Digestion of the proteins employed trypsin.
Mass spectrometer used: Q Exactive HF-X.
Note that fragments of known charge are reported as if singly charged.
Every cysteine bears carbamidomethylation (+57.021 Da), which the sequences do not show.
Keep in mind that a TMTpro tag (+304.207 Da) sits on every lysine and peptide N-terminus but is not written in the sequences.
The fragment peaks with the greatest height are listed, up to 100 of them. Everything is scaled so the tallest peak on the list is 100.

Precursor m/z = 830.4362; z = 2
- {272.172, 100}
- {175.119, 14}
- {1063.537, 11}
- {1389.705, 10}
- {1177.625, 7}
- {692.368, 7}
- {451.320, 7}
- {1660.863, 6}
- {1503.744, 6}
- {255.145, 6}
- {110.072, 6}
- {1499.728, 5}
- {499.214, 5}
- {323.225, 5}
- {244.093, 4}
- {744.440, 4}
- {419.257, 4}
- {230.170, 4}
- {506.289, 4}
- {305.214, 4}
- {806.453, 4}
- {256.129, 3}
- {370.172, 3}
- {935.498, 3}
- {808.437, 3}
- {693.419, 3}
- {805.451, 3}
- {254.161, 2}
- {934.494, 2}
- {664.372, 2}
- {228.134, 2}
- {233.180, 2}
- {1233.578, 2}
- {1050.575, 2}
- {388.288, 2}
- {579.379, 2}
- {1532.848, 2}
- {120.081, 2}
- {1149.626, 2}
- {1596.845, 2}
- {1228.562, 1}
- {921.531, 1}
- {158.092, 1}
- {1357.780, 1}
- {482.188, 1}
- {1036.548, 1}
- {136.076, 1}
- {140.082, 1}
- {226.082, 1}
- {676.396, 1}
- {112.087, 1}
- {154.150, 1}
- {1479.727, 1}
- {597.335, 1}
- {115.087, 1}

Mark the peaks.
  175.12 y1 +R
  272.17 y2 +P
  597.34 y5 +LPD
  419.26 b1 +N
  506.29 b2 +S
  692.37 b3 +W
  805.45 b4 +I
  934.49 b5 +E
  1063.54 b6 +E
  158.09 y1-NH3
  254.16 y2-H2O
  255.15 y2-NH3
  370.17 y3-NH3
  664.37 a3
  112.09 R-NH3 immonium
  305.21 cleaved tag

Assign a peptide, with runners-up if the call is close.
NSWIEELPDPR
Conf.: 0.99

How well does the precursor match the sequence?
Theory gives m/z 830.4367; the error is then -0.6 ppm.

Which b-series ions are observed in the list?
b1, b2, b3, b4, b5 and b6.